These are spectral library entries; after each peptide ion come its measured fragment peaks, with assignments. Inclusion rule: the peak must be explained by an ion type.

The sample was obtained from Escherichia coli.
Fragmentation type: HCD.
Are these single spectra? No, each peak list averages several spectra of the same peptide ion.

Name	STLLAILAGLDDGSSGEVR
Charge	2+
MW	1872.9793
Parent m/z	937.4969
m/z	Height	Annotation
171.077	54	b2-H2O
175.119	290	y1
197.129	64	internal TL-H2O
215.139	78	internal TL
274.187	203	y2
284.163	320	b3-H2O
302.172	189	b3
369.250	60	internal AILA
397.249	114	b4-H2O
399.259	56	internal TLLA
415.255	159	b4
458.297	69	a5
468.282	351	b5-H2O
486.293	335	b5
547.283	79	y5
571.378	69	a6
581.368	166	b6-H2O
599.378	179	b6
634.310	47	y6
691.336	524	y7
694.455	47	b7-H2O
806.364	318	y8
921.390	262	y9
1034.476	176	y10
1091.498	999	y11
1162.536	737	y12
1275.618	523	y13
1388.692	214	y14
1459.732	131	y15
Confidence: confident, 99%

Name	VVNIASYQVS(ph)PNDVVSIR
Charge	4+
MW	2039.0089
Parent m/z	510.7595
m/z	Height	Annotation
299.171	179	internal NIA
300.192	28	internal VSI
313.187	999	b3
327.202	107	internal VNI
375.235	432	y3
398.241	256	internal VNIA
398.274	276	a4
426.271	365	b4
469.314	72	a5
474.303	192	y4
480.281	81	b5-NH3
497.308	295	b5
566.330	92	b6-H2O
567.318	41	b6-NH3
573.372	207	y5
584.340	127	b6
688.398	31	y6
729.393	196	b7-H2O
747.403	123	b7
858.438	85	b8-NH3
875.461	277	b8
899.496	886	y8
956.518	62	b9-H2O
957.508	80	b9-NH3
974.531	291	b9
1043.549	29	b10-H3PO4
Confidence: confident, 99%

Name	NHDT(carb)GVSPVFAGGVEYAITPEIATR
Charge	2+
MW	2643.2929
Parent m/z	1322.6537
m/z	Height	Annotation
169.133	96	internal PV-CO
175.119	280	y1
197.128	100	internal PV
224.114	202	a2
235.083	79	b2-NH3
252.109	352	b2
253.093	242	internal HD
276.167	95	y2
347.203	195	y3
367.137	240	b3
460.288	260	y4
494.164	125	b4-NH3
511.188	347	b4
550.201	206	b5-H2O
551.184	272	b5-NH3
568.211	676	b5
639.278	362	a6
649.267	98	b6-H2O
650.248	275	b6-NH3
667.282	590	b6
686.386	999	y6
736.300	401	b7-H2O
737.292	273	b7-NH3
754.309	385	b7
787.433	689	y7
900.520	254	y8
922.441	91	a9
933.408	107	b9-NH3
950.425	125	b9
971.552	263	y9
989.506	89	y19++
1097.507	128	b10
1134.609	241	y10
1168.553	81	b11
1169.544	90	b11 M+1
1263.653	247	y11
1314.151	177	p-NH3++
1314.635	157	p-NH3++ M+1
1419.738	157	y13
1476.774	459	y14
1547.802	325	y15
1694.870	347	y16
1891.011	615	y18
1978.046	401	y19
Confidence: confident, 99%

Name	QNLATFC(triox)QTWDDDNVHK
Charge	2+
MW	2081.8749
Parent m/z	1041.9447
m/z	Height	Annotation
120.081	111	F immonium
129.102	104	y1-H2O
147.113	86	y1
225.098	324	b2-H2O
226.082	189	b2-NH3
243.109	611	b2
266.161	250	y2-H2O
284.172	503	y2
338.183	362	b3-H2O
339.166	571	b3-NH3
356.193	530	b3
409.219	255	b4-H2O
410.203	257	b4-NH3
427.232	224	b4
497.283	299	y4
510.268	94	b5-H2O
511.256	172	b5-NH3
528.276	102	b5
612.310	374	y5
657.330	386	b6-H2O
658.325	161	b6-NH3
675.343	117	b6
696.258	136	y11-NH3++
727.337	457	y6
824.352	186	y7-H2O
842.364	999	y7
1010.431	96	y8-H2O
1028.444	672	y8
1111.481	128	y9-H2O
1112.474	138	y9-NH3
1129.491	867	y9
1240.524	234	y10-NH3
1257.547	119	y10
1408.543	106	y11
Confidence: confident, 99%